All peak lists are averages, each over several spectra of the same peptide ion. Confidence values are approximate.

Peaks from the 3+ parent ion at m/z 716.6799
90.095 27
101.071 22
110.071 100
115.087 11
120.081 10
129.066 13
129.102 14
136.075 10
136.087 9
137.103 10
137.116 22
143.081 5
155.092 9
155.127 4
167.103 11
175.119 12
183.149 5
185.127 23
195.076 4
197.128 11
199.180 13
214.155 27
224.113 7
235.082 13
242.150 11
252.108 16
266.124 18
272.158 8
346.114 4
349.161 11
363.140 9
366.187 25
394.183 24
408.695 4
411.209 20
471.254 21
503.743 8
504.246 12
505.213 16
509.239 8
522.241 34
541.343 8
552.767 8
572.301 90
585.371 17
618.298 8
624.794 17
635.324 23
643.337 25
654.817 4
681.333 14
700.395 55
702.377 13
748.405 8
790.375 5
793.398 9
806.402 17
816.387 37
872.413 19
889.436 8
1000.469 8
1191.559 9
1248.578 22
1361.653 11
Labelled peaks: b2 +AA 143.081 | b4 +NH 394.183 | b5 +Q 522.241 | b6 +I 635.324 | b7 +I 748.405 | b5-NH3 505.213 | b6-NH3 618.298 | a2 115.087 | a4 366.187 | imm Q 101.071 | imm H 110.071 | imm Y 136.075
Shortlist:
- AANHQIIGSSQM[+57.0215]YATAQSR[+57.0215] | 90%
Modified residues: carbamidomethylation on M12 and carbamidomethylation on R19; Formula: C88H142N30O31S; Matched intensity: 27%; Backbone bonds with an ion: 5 of 18; Protein match: UPF0339 protein YegP (yegP, P76402); Residues: 72-90; Order not shown by the fragments: N3-H4, G8-R19

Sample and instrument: Species: Escherichia coli. Fragmentation used: HCD.